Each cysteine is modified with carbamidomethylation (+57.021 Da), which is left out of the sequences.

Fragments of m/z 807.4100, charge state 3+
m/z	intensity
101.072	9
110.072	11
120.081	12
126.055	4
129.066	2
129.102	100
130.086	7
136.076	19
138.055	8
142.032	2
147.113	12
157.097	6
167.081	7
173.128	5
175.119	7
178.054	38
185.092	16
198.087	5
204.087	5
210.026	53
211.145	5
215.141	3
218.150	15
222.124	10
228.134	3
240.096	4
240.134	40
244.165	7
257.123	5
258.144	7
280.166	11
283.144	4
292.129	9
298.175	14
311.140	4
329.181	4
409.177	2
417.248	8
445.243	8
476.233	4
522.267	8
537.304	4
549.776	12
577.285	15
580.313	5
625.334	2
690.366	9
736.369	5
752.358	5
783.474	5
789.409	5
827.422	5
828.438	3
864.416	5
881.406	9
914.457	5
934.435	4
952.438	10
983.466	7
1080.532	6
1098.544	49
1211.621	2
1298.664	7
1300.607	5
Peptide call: EKPSIFYQQSLPSSHLTEEAK as its M+1 isotope
Assignment confidence: 90%
Molecular formula: C108H167N27O36 | Theoretical neutral mass: 2418.2067 Da | Cleavages seen: 11 of 20 | Organism: Homo sapiens | Observed mass: 2419.208 Da (M+1 peak) | Order not shown by the fragments: E1-K2, P3-Q9, P12-S13
Peaks accounted for:
y1	147.11
y2	218.15
y4	476.23
y5	577.29
y6	690.37
y7	827.42
y8	914.46
y10	1098.54
y10++	549.78
y11	1211.62
y12	1298.66
b2	258.14
y1-H2O	129.10
y1-NH3	130.09
y3-H2O	329.18
y9-H2O	983.47
y10-H2O	1080.53
b2-H2O	240.13
b5-H2O	537.30
internal PSI-H2O	280.17
internal PSI	298.18
internal PSIF	445.24
internal PSSHL	522.27
internal PSIFYQ	736.37
imm. Q	101.07
imm. H	110.07
imm. F	120.08
imm. Y	136.08

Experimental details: Source organism: Homo sapiens. The sample: material: ejaculated spermatozoa. The peptides come from proteins digested with trypsin. Fragmentation method: HCD.